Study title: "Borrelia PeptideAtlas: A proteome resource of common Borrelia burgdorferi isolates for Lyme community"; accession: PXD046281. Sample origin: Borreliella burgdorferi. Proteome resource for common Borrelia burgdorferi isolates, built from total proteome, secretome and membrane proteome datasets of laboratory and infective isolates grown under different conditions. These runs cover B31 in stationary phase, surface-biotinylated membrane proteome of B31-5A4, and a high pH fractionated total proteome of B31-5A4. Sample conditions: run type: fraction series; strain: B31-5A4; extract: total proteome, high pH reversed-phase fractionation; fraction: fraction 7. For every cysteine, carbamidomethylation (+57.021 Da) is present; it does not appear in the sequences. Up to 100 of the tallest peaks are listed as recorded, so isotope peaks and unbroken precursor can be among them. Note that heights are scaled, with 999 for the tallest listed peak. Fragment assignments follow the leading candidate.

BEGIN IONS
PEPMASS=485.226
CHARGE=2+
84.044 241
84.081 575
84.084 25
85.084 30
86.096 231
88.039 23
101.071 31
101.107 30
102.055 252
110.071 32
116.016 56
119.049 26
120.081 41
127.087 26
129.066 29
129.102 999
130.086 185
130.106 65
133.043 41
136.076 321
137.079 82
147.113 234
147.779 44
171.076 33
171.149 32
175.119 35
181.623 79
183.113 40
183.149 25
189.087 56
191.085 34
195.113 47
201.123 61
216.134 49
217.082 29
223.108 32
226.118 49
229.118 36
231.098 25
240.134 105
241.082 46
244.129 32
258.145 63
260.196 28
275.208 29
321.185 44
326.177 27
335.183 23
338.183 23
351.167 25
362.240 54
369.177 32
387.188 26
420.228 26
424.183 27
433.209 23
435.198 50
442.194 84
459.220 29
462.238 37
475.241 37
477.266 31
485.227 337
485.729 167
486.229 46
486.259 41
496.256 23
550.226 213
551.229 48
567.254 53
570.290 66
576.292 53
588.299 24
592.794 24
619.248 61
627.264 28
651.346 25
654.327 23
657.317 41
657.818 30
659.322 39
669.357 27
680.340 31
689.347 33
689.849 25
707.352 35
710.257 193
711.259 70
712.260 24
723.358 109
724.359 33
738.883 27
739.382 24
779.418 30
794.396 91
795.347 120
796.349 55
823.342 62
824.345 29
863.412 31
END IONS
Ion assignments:
ion	m/z
immonium K-NH3	84.08
immonium K-NH3+i	85.08
immonium L/I	86.10
immonium D	88.04
immonium K	101.11
y1-H2O	129.10
y1-NH3	130.09
y1-H2O+i	130.11
immonium C(cam)	133.04
immonium Y	136.08
immonium Y+i	137.08
y1	147.11
y2	260.20
y3	420.23
b3	435.20
parent²⁺	485.23
parent²⁺+i	485.73
parent²⁺+2i	486.23
b4	550.23
b4+i	551.23
b5	710.26
b5+i	711.26
b5+2i	712.26
a6	795.35
a6+i	796.35
b6	823.34
b6+i	824.35
Top candidate: RYDDCLK, probability 0.98
Monoisotopic mass: 968.4386 Da; Matched intensity: 57%; Bonds covered: 4 of 6; Measured neutral mass: 968.437 Da; Order taken from the database: R1-D3